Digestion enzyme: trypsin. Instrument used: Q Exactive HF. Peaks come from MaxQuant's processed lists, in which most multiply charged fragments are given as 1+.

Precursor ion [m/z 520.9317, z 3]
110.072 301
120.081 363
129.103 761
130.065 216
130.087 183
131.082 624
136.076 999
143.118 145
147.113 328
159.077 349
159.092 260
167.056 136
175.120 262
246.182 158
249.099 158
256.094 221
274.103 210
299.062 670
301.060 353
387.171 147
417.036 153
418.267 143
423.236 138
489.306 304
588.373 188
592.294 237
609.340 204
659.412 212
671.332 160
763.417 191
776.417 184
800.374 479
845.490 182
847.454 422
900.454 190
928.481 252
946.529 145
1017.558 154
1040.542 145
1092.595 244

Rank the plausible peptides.
EGTYQHWAVATAVK [high, 99%]

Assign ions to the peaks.
imm. H 110.072 | y(1)-H2O 129.103 | y(1)-NH3 130.087 | imm. Y 136.076 | y(1) 147.113 | a(2) 159.077 | imm. W 159.092 | y(2) 246.182 | y(4) 418.267 | y(5) 489.306 | y(6) 588.373 | y(7) 659.412 | y(8) 845.490 | y(10)-H2O 1092.595

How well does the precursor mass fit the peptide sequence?
The mass error is 0.0 ppm, as the calculated m/z is 520.9317.

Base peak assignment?
At m/z 136.076 the ion is imm. Y, which denotes the immonium ion of tyrosine.

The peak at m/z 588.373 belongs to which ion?
m/z 588.373 is due to y(6), that is, the last 6 residues (VATAVK), charge 1+.

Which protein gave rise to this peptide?
Ankyrin repeat protein (SMACR_04900, A0A8S8ZRJ0), residues 964 to 977.